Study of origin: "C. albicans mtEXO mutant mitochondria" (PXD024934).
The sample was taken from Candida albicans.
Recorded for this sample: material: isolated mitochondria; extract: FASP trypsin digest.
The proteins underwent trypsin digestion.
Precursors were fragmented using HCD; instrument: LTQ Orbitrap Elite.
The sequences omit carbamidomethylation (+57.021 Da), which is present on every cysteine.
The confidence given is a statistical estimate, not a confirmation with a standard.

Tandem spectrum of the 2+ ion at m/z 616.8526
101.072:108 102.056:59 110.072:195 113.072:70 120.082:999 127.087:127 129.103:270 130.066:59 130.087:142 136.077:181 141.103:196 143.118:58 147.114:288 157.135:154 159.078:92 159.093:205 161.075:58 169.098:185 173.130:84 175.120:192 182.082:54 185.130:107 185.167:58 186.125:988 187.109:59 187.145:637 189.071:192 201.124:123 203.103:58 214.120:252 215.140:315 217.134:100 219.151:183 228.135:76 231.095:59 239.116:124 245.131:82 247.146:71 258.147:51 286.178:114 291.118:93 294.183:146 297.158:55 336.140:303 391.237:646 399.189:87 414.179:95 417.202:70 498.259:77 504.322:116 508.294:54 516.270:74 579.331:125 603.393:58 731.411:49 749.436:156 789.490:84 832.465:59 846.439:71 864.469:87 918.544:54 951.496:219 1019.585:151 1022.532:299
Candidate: NVTESVVIPFK - 99%
Modifications: none | Chemical formula: C57H93N13O17 | Bonds covered: 8 of 10 | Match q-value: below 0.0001 | Taxon: Candida albicans | Precursor neutral mass: 1231.691 Da
Assignments:
| m/z | ion |
|---|---|
| 102.056 | imm(E) |
| 120.082 | imm(F) |
| 129.103 | y1-H2O |
| 130.087 | y1-NH3 |
| 147.114 | y1 |
| 186.125 | a2 |
| 214.120 | b2 |
| 286.178 | SVV internal |
| 294.183 | y2 |
| 297.158 | b3-H2O |
| 391.237 | y3 |
| 417.202 | VTES internal |
| 504.322 | y4 |
| 603.393 | y5 |
| 789.490 | y7 |
| 918.544 | y8 |
| 1019.585 | y9 |